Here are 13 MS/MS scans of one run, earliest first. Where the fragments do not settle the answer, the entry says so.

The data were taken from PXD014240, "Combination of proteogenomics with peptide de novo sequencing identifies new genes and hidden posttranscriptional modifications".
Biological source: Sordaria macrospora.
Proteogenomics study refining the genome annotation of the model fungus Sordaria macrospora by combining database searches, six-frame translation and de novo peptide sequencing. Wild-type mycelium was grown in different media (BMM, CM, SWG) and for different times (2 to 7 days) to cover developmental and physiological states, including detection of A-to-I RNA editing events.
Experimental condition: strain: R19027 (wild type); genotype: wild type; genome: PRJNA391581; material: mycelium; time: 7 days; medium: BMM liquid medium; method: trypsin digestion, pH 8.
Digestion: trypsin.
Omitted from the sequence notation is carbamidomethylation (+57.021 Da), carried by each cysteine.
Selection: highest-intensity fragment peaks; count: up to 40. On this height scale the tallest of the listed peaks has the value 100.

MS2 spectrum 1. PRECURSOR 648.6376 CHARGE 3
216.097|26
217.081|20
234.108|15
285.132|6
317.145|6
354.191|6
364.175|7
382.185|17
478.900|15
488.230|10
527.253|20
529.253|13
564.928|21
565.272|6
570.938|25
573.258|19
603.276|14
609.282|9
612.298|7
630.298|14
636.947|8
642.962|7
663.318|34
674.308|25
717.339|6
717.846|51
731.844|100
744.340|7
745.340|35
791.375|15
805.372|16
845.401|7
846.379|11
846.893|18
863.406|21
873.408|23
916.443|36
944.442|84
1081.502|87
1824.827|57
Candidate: RGETETAQAHPFHFTNT
Posterior probability: 99%
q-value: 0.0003; Neutral mass: 1942.891 Da; Residues the ladder does not order: R1-E5, P11-F12
Explained peaks:
216.097|26 y2-H2O
217.081|20 y2-NH3
234.108|15 y2
285.132|6 int(FH)
317.145|6 y3-H2O
354.191|6 unknown
364.175|7 b7-H2O++
382.185|17 int(HPF)
478.900|15 unknown
488.230|10 unknown
527.253|20 y9-H2O++
529.253|13 int(PFHF)
564.928|21 unknown
565.272|6 unknown
570.938|25 unknown
573.258|19 b5
603.276|14 unknown
609.282|9 unknown
612.298|7 unknown
630.298|14 int(PFHFT)
636.947|8 unknown
642.962|7 precursor-NH3+++
663.318|34 b12++
674.308|25 b6
717.339|6 unknown
717.846|51 unknown
731.844|100 b13++
744.340|7 int(PFHFTN)
745.340|35 b7
791.375|15 unknown
805.372|16 b14++
845.401|7 y7-H2O
846.379|11 y7-NH3
846.893|18 b15-H2O++
863.406|21 y7
873.408|23 b8
916.443|36 a9
944.442|84 b9
1081.502|87 b10
1824.827|57 b16

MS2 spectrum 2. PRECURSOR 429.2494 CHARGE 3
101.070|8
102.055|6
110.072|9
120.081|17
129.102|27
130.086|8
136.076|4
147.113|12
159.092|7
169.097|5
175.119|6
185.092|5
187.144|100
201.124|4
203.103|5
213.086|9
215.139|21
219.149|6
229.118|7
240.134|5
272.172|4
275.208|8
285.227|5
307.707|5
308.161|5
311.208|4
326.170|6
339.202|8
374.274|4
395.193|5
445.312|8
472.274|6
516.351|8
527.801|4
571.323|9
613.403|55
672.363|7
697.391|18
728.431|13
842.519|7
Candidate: TIETLN(+0.98)PAAVKK
Posterior probability: 99%
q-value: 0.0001; Neutral mass: 1284.726 Da; Residues the ladder does not order: T1-I2, E3-L5
Explained peaks:
101.070|8 unknown
102.055|6 immonium E
110.072|9 unknown
120.081|17 unknown
129.102|27 y1-H2O
130.086|8 y1-NH3
136.076|4 unknown
147.113|12 y1
159.092|7 unknown
169.097|5 int(PA)
175.119|6 unknown
185.092|5 int(N(+0.98)P-CO)
187.144|100 a2
201.124|4 int(LN(+0.98)-CO)
203.103|5 unknown
213.086|9 int(N(+0.98)P)
215.139|21 b2
219.149|6 unknown
229.118|7 int(LN(+0.98))
240.134|5 int(PAA)
272.172|4 unknown
275.208|8 y2
285.227|5 unknown
307.707|5 unknown
308.161|5 unknown
311.208|4 unknown
326.170|6 b3-H2O
339.202|8 int(PAAV)
374.274|4 y3
395.193|5 unknown
445.312|8 y4
472.274|6 unknown
516.351|8 y5
527.801|4 unknown
571.323|9 unknown
613.403|55 y6
672.363|7 unknown
697.391|18 unknown
728.431|13 y7
842.519|7 unknown

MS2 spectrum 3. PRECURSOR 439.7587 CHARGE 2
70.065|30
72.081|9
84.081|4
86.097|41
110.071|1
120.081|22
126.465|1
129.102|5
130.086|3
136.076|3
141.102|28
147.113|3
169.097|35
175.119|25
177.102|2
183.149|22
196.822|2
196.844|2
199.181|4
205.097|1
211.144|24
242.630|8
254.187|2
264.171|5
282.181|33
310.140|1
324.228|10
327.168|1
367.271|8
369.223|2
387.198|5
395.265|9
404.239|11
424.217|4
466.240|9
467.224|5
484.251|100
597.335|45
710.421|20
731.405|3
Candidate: APILPPDR
Posterior probability: 99%
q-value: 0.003; Neutral mass: 877.503 Da; Residues the ladder does not order: P6-D7
Explained peaks:
70.065|30 immonium P
72.081|9 unknown
84.081|4 unknown
86.097|41 immonium L/I
110.071|1 unknown
120.081|22 unknown
126.465|1 unknown
129.102|5 unknown
130.086|3 unknown
136.076|3 unknown
141.102|28 a2
147.113|3 unknown
169.097|35 b2
175.119|25 y1
177.102|2 unknown
183.149|22 int(PI-CO)
196.822|2 unknown
196.844|2 unknown
199.181|4 unknown
205.097|1 unknown
211.144|24 int(PI)
242.630|8 y4++
254.187|2 a3
264.171|5 b3-H2O
282.181|33 b3
310.140|1 int(PPD)
324.228|10 int(PIL)
327.168|1 unknown
367.271|8 a4
369.223|2 unknown
387.198|5 y3
395.265|9 b4
404.239|11 y7++
424.217|4 unknown
466.240|9 y4-H2O
467.224|5 y4-NH3
484.251|100 y4
597.335|45 y5
710.421|20 y6
731.405|3 unknown

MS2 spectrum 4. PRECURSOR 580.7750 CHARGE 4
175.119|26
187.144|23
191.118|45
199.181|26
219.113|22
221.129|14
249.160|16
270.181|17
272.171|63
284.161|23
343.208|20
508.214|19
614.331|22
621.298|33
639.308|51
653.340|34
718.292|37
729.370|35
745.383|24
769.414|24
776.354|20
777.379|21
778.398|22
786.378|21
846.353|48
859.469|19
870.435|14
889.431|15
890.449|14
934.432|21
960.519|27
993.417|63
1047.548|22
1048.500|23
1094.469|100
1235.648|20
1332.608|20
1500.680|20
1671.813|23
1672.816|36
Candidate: AEHSTLFQQAITFQNM(+31.99)HER
Posterior probability: 40%
Neutral mass: 2319.071 Da
Explained peaks:
175.119|26 y1
187.144|23 unknown
191.118|45 unknown
199.181|26 unknown
219.113|22 unknown
221.129|14 unknown
249.160|16 unknown
270.181|17 unknown
272.171|63 unknown
284.161|23 unknown
343.208|20 unknown
508.214|19 b5-H2O
614.331|22 unknown
621.298|33 b6-H2O
639.308|51 b6
653.340|34 unknown
718.292|37 y5
729.370|35 unknown
745.383|24 unknown
769.414|24 unknown
776.354|20 unknown
777.379|21 unknown
778.398|22 unknown
786.378|21 b7
846.353|48 y6
859.469|19 unknown
870.435|14 unknown
889.431|15 unknown
890.449|14 unknown
934.432|21 unknown
960.519|27 unknown
993.417|63 y7
1047.548|22 unknown
1048.500|23 unknown
1094.469|100 y8
1235.648|20 unknown
1332.608|20 unknown
1500.680|20 unknown
1671.813|23 unknown
1672.816|36 unknown

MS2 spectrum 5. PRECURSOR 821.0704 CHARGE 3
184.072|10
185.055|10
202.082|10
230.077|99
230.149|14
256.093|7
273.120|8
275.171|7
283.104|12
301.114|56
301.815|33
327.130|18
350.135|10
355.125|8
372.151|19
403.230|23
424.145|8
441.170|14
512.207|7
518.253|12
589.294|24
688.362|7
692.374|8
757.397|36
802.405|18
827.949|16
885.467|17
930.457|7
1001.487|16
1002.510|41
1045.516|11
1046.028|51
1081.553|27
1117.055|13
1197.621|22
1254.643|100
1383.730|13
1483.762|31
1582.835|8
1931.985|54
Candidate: NN(+0.98)AASAYDAVTKGPVAQNVADQGAK
Posterior probability: 75%
Runners-up: N(+0.98)NAASAYDAVTKGPVAQNVADQGAK (25%)
The peaks do not settle the modification site.
Neutral mass: 2460.189 Da
Explained peaks, taking the likeliest candidate:
184.072|10 unknown
185.055|10 unknown
202.082|10 a2
230.077|99 b2
230.149|14 int(TK)
256.093|7 unknown
273.120|8 a3
275.171|7 y3
283.104|12 b3-H2O
301.114|56 b3
301.815|33 unknown
327.130|18 unknown
350.135|10 int(AYD)
355.125|8 b4-NH3
372.151|19 b4
403.230|23 y4
424.145|8 unknown
441.170|14 b5-H2O
512.207|7 b6-H2O
518.253|12 y5
589.294|24 y6
688.362|7 y7
692.374|8 unknown
757.397|36 unknown
802.405|18 y8
827.949|16 unknown
885.467|17 unknown
930.457|7 y9
1001.487|16 y10
1002.510|41 unknown
1045.516|11 y21++
1046.028|51 unknown
1081.553|27 unknown
1117.055|13 unknown
1197.621|22 y12
1254.643|100 y13
1383.730|13 unknown
1483.762|31 unknown
1582.835|8 y16
1931.985|54 y19

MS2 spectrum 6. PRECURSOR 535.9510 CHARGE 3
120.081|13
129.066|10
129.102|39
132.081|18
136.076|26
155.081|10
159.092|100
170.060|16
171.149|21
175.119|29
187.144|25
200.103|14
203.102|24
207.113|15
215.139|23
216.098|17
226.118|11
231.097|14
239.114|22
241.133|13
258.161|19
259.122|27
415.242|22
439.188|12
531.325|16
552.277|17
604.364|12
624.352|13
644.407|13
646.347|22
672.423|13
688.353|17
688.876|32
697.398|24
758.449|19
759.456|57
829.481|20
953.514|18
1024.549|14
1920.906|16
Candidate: TLSQCGINSGSIVLR with an M+1 precursor
Posterior probability: 50%
Runners-up: TLSQCGIN(+0.98)SGSIVLR (5%)
Deamidation and a 13C precursor both add about 1 Da.
Neutral mass: 1604.831 Da (M+1 peak)
Explained peaks, taking the likeliest candidate:
120.081|13 unknown
129.066|10 unknown
129.102|39 unknown
132.081|18 unknown
136.076|26 unknown
155.081|10 unknown
159.092|100 unknown
170.060|16 unknown
171.149|21 unknown
175.119|29 y1
187.144|25 a2
200.103|14 unknown
203.102|24 unknown
207.113|15 unknown
215.139|23 b2
216.098|17 unknown
226.118|11 unknown
231.097|14 unknown
239.114|22 unknown
241.133|13 unknown
258.161|19 unknown
259.122|27 unknown
415.242|22 unknown
439.188|12 unknown
531.325|16 unknown
552.277|17 unknown
604.364|12 unknown
624.352|13 unknown
644.407|13 y6
646.347|22 unknown
672.423|13 unknown
688.353|17 unknown
688.876|32 unknown
697.398|24 unknown
758.449|19 unknown
759.456|57 unknown
829.481|20 unknown
953.514|18 unknown
1024.549|14 unknown
1920.906|16 unknown

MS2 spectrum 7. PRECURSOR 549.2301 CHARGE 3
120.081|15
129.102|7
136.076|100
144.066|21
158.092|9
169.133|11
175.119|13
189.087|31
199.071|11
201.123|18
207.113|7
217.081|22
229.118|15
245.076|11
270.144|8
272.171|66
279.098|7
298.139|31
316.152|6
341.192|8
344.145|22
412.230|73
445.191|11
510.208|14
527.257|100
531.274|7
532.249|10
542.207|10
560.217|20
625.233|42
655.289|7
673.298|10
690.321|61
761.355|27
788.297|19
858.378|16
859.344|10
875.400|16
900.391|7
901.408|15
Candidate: DTVEDINAYDAS(+79.97)PR
Posterior probability: 99%
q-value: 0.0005; Neutral mass: 1644.668 Da; Residues the ladder does not order: D1-T2, A11-S12
Explained peaks:
120.081|15 unknown
129.102|7 unknown
136.076|100 immonium Y
144.066|21 unknown
158.092|9 y1-NH3
169.133|11 unknown
175.119|13 y1
189.087|31 a2
199.071|11 b2-H2O
201.123|18 int(TV)
207.113|7 unknown
217.081|22 b2
229.118|15 int(VE)
245.076|11 int(ED)
270.144|8 unknown
272.171|66 y2
279.098|7 int(YD)
298.139|31 b3-H2O
316.152|6 b3
341.192|8 y3-H3PO4
344.145|22 int(VED)
412.230|73 y4-H3PO4
445.191|11 b4
510.208|14 y4
527.257|100 y5-H3PO4
531.274|7 unknown
532.249|10 unknown
542.207|10 b5-H2O
560.217|20 b5
625.233|42 y5
655.289|7 b6-H2O
673.298|10 b6
690.321|61 y6-H3PO4
761.355|27 y7-H3PO4
788.297|19 y6
858.378|16 b8
859.344|10 y7
875.400|16 y8-H3PO4
900.391|7 unknown
901.408|15 unknown

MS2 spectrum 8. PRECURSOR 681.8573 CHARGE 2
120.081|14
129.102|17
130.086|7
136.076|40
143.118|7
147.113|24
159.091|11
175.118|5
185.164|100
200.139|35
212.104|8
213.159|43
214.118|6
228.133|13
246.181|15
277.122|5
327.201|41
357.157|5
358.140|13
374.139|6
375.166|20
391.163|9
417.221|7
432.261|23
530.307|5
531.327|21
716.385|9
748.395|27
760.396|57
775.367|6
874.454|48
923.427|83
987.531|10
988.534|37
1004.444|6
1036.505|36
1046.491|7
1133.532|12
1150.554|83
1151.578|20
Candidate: LVNLM(+31.99)GGDVWVK
Posterior probability: 90%
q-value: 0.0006; Neutral mass: 1361.700 Da; Residues the ladder does not order: L1-V2, G6-D8
Explained peaks:
120.081|14 unknown
129.102|17 y1-H2O
130.086|7 y1-NH3
136.076|40 unknown
143.118|7 unknown
147.113|24 y1
159.091|11 immonium W
175.118|5 unknown
185.164|100 a2
200.139|35 int(NL-CO)
212.104|8 unknown
213.159|43 b2
214.118|6 int(VN)
228.133|13 int(NL)
246.181|15 y2
277.122|5 int(LM(+31.99))
327.201|41 b3
357.157|5 unknown
358.140|13 unknown
374.139|6 unknown
375.166|20 unknown
391.163|9 int(NLM(+31.99))
417.221|7 unknown
432.261|23 y3
530.307|5 unknown
531.327|21 y4
716.385|9 unknown
748.395|27 unknown
760.396|57 y7
775.367|6 unknown
874.454|48 unknown
923.427|83 y8
987.531|10 unknown
988.534|37 unknown
1004.444|6 unknown
1036.505|36 y9
1046.491|7 unknown
1133.532|12 y10-NH3
1150.554|83 y10
1151.578|20 unknown

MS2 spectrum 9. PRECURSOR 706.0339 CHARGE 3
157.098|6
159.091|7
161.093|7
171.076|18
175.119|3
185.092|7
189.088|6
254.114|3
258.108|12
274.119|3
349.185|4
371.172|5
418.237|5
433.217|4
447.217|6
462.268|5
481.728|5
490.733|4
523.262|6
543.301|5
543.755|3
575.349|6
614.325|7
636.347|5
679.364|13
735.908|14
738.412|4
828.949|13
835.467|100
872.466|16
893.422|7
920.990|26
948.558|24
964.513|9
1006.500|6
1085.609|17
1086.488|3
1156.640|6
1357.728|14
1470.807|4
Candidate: STSPSWLSNAHLPYLLSSR
Posterior probability: 99%
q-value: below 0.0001; Neutral mass: 2115.080 Da; Residues the ladder does not order: S1-T2, S8-N9
Explained peaks:
157.098|6 int(SP-CO)
159.091|7 immonium W
161.093|7 a2
171.076|18 b2-H2O
175.119|3 y1
185.092|7 int(SP)
189.088|6 b2
254.114|3 unknown
258.108|12 b3-H2O
274.119|3 int(SW)
349.185|4 y3
371.172|5 int(PSW)
418.237|5 y7++
433.217|4 unknown
447.217|6 unknown
462.268|5 y4
481.728|5 unknown
490.733|4 unknown
523.262|6 unknown
543.301|5 y9++
543.755|3 unknown
575.349|6 y5
614.325|7 y16+++
636.347|5 unknown
679.364|13 y12++
735.908|14 y13++
738.412|4 y6
828.949|13 y14++
835.467|100 y7
872.466|16 y15++
893.422|7 unknown
920.990|26 y16++
948.558|24 y8
964.513|9 y17++
1006.500|6 y18-NH3++
1085.609|17 y9
1086.488|3 unknown
1156.640|6 y10
1357.728|14 y12
1470.807|4 y13

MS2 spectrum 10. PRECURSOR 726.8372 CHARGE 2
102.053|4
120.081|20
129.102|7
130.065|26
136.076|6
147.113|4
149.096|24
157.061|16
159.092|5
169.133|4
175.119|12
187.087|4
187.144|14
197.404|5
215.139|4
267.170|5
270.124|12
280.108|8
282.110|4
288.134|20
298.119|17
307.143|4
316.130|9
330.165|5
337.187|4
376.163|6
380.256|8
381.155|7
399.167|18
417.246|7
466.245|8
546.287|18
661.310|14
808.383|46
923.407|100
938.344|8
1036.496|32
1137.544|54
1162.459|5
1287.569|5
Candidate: EWTIDFDELER
Posterior probability: 99%
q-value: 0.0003; Neutral mass: 1451.660 Da; Residues the ladder does not order: E1-W2, L9-E10
Explained peaks:
102.053|4 unknown
120.081|20 immonium F
129.102|7 unknown
130.065|26 unknown
136.076|6 unknown
147.113|4 unknown
149.096|24 unknown
157.061|16 unknown
159.092|5 immonium W
169.133|4 unknown
175.119|12 y1
187.087|4 unknown
187.144|14 int(TI-CO)
197.404|5 unknown
215.139|4 int(TI)
267.170|5 unknown
270.124|12 unknown
280.108|8 unknown
282.110|4 unknown
288.134|20 a2
298.119|17 b2-H2O
307.143|4 unknown
316.130|9 b2
330.165|5 int(TID)
337.187|4 unknown
376.163|6 unknown
380.256|8 unknown
381.155|7 unknown
399.167|18 b3-H2O
417.246|7 y3
466.245|8 unknown
546.287|18 y4
661.310|14 y5
808.383|46 y6
923.407|100 y7
938.344|8 unknown
1036.496|32 y8
1137.544|54 y9
1162.459|5 unknown
1287.569|5 unknown

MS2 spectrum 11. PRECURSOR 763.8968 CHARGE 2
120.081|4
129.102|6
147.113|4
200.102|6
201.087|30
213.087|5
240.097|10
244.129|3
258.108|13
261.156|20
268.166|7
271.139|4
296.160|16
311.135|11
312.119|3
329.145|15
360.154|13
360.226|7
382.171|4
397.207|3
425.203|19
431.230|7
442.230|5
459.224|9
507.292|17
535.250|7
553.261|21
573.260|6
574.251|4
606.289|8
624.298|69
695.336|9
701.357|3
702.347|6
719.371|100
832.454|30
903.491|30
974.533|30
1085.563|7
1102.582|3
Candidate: (-18.01)-ELAEQAALPDFVNK
Posterior probability: 75%
Neutral mass: 1525.779 Da
Explained peaks:
120.081|4 immonium F
129.102|6 y1-H2O
147.113|4 y1
200.102|6 int(QA)
201.087|30 int(AE)
213.087|5 int(PD)
240.097|10 int(EQ-H2O)
244.129|3 y2-NH3
258.108|13 int(EQ)
261.156|20 y2
268.166|7 a3
271.139|4 int(QAA)
296.160|16 b3
311.135|11 int(AEQ-H2O)
312.119|3 unknown
329.145|15 int(AEQ)
360.154|13 int(PDF)
360.226|7 y3
382.171|4 unknown
397.207|3 a4
425.203|19 b4
431.230|7 unknown
442.230|5 int(LAEQ)
459.224|9 int(PDFV)
507.292|17 y4
535.250|7 b5-H2O
553.261|21 b5
573.260|6 unknown
574.251|4 unknown
606.289|8 b6-H2O
624.298|69 b6
695.336|9 b7
701.357|3 y6-H2O
702.347|6 y6-NH3
719.371|100 y6
832.454|30 y7
903.491|30 y8
974.533|30 y9
1085.563|7 y10-NH3
1102.582|3 y10

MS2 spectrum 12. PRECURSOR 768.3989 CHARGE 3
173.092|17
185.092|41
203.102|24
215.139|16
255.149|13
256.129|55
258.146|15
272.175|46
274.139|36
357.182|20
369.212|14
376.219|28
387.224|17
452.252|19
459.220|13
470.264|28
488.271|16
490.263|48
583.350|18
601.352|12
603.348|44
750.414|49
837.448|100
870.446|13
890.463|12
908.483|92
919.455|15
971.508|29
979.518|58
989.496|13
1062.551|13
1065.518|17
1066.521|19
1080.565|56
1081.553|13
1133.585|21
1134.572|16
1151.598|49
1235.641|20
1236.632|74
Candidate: TTALTLGTETYATAASFLNTQK
Posterior probability: 99%
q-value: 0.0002; Neutral mass: 2302.175 Da; Residues the ladder does not order: G7-Y11, T20-K22
Explained peaks:
173.092|17 int(TA)
185.092|41 b2-H2O
203.102|24 b2
215.139|16 int(LT)
255.149|13 unknown
256.129|55 b3-H2O
258.146|15 y2-NH3
272.175|46 unknown
274.139|36 b3
357.182|20 unknown
369.212|14 b4-H2O
376.219|28 y3
387.224|17 b4
452.252|19 unknown
459.220|13 unknown
470.264|28 b5-H2O
488.271|16 b5
490.263|48 y4
583.350|18 b6-H2O
601.352|12 b6
603.348|44 y5
750.414|49 y6
837.448|100 y7
870.446|13 b9-H2O
890.463|12 y8-H2O
908.483|92 y8
919.455|15 unknown
971.508|29 b10-H2O
979.518|58 y9
989.496|13 unknown
1062.551|13 y10-H2O
1065.518|17 unknown
1066.521|19 unknown
1080.565|56 y10
1081.553|13 unknown
1133.585|21 y11-H2O
1134.572|16 b11-H2O
1151.598|49 y11
1235.641|20 unknown
1236.632|74 unknown

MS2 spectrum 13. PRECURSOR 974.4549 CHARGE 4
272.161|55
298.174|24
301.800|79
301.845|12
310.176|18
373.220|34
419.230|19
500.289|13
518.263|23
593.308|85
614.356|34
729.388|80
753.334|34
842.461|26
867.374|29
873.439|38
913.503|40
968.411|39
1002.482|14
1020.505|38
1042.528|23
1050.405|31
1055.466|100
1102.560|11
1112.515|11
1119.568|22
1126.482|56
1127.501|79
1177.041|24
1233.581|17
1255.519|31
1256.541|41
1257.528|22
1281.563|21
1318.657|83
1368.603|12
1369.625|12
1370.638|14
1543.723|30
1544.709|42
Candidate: FIW(+3.99)DTEESSLSMIELACPHTPESGMEALDQITPR
Posterior probability: 30%
Neutral mass: 3893.790 Da
Explained peaks:
272.161|55 unknown
298.174|24 unknown
301.800|79 unknown
301.845|12 unknown
310.176|18 unknown
373.220|34 y3
419.230|19 unknown
500.289|13 unknown
518.263|23 unknown
593.308|85 unknown
614.356|34 y5
729.388|80 y6
753.334|34 unknown
842.461|26 y7
867.374|29 unknown
873.439|38 unknown
913.503|40 y8
968.411|39 unknown
1002.482|14 unknown
1020.505|38 unknown
1042.528|23 unknown
1050.405|31 unknown
1055.466|100 unknown
1102.560|11 unknown
1112.515|11 unknown
1119.568|22 unknown
1126.482|56 unknown
1127.501|79 unknown
1177.041|24 unknown
1233.581|17 unknown
1255.519|31 unknown
1256.541|41 unknown
1257.528|22 unknown
1281.563|21 b11-H2O
1318.657|83 unknown
1368.603|12 unknown
1369.625|12 unknown
1370.638|14 unknown
1543.723|30 b13
1544.709|42 unknown